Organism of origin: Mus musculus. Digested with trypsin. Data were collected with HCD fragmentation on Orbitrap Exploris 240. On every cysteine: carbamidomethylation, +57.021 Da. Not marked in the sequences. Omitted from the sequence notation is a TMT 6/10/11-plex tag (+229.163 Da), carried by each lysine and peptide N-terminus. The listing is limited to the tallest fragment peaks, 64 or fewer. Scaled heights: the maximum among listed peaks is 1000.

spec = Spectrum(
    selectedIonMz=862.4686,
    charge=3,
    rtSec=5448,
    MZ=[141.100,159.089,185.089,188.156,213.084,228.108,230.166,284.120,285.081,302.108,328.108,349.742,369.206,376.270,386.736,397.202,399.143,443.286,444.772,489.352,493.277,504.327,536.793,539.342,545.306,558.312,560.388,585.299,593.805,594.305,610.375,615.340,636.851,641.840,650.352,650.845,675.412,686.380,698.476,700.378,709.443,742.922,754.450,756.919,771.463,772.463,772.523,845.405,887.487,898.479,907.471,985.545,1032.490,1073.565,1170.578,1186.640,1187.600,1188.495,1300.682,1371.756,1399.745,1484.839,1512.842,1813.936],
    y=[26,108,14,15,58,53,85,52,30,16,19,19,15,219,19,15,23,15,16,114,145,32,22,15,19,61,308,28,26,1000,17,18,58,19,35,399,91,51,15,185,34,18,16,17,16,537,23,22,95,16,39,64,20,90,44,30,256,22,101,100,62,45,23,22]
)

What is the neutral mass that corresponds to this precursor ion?
Using (m/z − 1.00728) × 3, the mass is 2584.384 Da.

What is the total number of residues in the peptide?
Residue count: 20.

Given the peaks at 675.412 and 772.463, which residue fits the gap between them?
That is a gap of 97.051, so it matches proline (P) (residue mass 97.053).

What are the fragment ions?
376.270 = y1 +K | 489.352 = y2 +L | 560.388 = y3 +A | 675.412 = y4 +D | 772.463 = y5 +P | 386.736 = y5²⁺ | 887.487 = y6 +D | 1073.565 = y7 +W | 1186.640 = y8 +I | 443.286 = b2 +GR | 985.545 = b8 | 493.277 = b8²⁺ | 536.793 = b9²⁺ +S | 1187.600 = b10 +D | 594.305 = b10²⁺ | 1300.682 = b11 +L | 650.845 = b11²⁺ | 1399.745 = b12 +V | 700.378 = b12²⁺ | 1512.842 = b13 +I | 756.919 = b13²⁺ | 1813.936 = b15 +WD | 907.471 = b15²⁺ | 754.450 = y5-H2O | 539.342 = b3-NH3 | 610.375 = b4-NH3 | 709.443 = b5-NH3 | 1170.578 = b10-NH3 | 585.299 = b10-H2O²⁺ | 641.840 = b11-H2O²⁺ | 1371.756 = a12 | 1484.839 = a13 | 185.089 = internal DP-CO | 213.084 = internal DP | 284.120 = internal PDA | 302.108 = internal WD | 328.108 = internal DPD | 397.202 = internal PDAL | 399.143 = internal DPDA | 159.089 = Imm-W | 230.166 = whole tag

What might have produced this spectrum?
#1 GRIAVGSDSDLVIWDPDALK (0.99)